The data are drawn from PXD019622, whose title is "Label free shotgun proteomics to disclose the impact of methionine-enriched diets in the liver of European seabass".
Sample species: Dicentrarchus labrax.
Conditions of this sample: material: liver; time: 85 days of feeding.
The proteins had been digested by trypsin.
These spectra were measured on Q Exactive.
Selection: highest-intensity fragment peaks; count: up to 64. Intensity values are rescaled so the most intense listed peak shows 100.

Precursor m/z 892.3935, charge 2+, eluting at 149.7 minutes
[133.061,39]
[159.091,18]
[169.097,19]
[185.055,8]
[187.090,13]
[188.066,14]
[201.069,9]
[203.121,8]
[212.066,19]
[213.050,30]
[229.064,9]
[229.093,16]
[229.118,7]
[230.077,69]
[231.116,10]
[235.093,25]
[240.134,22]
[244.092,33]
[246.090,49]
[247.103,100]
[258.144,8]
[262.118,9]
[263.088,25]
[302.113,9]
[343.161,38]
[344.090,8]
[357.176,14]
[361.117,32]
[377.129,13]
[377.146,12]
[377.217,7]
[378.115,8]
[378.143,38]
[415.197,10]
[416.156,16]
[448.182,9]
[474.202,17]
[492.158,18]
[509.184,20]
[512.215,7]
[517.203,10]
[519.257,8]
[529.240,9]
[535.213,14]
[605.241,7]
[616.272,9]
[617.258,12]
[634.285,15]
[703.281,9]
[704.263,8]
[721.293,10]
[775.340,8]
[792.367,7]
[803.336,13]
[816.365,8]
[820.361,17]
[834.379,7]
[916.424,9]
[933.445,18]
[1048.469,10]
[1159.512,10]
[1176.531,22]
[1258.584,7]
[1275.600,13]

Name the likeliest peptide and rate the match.
VSAFNDWIDQVMMNN
Certainty: 99%

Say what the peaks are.
133.061: y1+ | 247.103: y2+ | 378.143: y3+ | 509.184: y4+ | 258.144: b3+ | 519.257: b5+ | 634.285: b6+ | 820.361: b7+ | 933.445: b8+ | 1048.469: b9+ | 1176.531: b10+ | 1275.600: b11+ | 229.093: y2-H2O+ | 230.077: y2-NH3+ | 361.117: y3-NH3+ | 492.158: y4-NH3+ | 169.097: b2-H2O+ | 240.134: b3-H2O+ | 616.272: b6-H2O+ | 617.258: b6-NH3+ | 803.336: b7-NH3+ | 916.424: b8-NH3+ | 1159.512: b10-NH3+ | 1258.584: b11-NH3+ | 792.367: a7+ | 203.121: int(VM-CO) | 229.118: int(ID) | 231.116: int(VM) | 235.093: int(MM-CO) | 244.092: int(DQ) | 246.090: int(MN) | 262.118: int(FN) | 263.088: int(MM) | 302.113: int(DW) | 343.161: int(DQV) | 357.176: int(IDQ) | 377.129: int(MMN) | 377.146: int(FND) | 415.197: int(DWI) | 416.156: int(NDW) | 448.182: int(AFND) | 474.202: int(DQVM) | 529.240: int(NDWI) | 159.091: immonium W

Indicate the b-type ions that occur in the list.
b3, b5, b6, b7, b8, b9, b10 and b11.

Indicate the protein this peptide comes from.
Elastase 3 like (ela3l, A0A8C4ECL2), residues 255 to 269.